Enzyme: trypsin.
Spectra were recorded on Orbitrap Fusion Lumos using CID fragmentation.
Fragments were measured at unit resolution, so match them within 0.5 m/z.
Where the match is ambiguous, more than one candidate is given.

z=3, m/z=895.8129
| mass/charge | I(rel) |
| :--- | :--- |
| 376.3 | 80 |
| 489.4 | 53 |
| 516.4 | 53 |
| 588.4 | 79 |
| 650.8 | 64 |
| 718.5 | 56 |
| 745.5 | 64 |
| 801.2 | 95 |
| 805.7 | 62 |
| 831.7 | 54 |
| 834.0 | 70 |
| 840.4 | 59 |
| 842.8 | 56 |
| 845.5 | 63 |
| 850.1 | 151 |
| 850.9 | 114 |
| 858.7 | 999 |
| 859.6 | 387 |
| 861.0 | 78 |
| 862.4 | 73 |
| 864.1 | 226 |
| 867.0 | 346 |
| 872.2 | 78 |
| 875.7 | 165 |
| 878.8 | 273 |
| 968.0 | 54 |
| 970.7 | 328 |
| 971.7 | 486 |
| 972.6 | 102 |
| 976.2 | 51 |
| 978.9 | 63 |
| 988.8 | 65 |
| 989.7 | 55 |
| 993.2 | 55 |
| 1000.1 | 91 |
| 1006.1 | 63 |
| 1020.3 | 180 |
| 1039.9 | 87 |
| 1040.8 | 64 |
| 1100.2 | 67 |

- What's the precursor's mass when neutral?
  Multiplying (m/z − 1.00728) by 3 gives a neutral mass of 2684.417 Da.

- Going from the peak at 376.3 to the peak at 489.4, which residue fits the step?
  Difference 113.1, in line with leucine or isoleucine (L/I) (residue mass 113.1).

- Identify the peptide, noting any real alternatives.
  {"[+229.1629]-DRWGQEVISGNEDPEGVVLK[+229.1629]": 0.99}

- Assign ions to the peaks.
  y1+ 376.3; y2+ 489.4; y3+ 588.4; y7+ 970.7; b5+ 872.2; b12++ 801.2; b13++ 858.7; y16++ or b15++ 971.7; b16++ or y17++ 1000.1

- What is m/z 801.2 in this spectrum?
  Peak at m/z 801.2, assigned b12++: the first 12 residues (DRWGQEVISGNE), charge 2+.

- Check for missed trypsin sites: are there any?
  It contains 1, located after R2.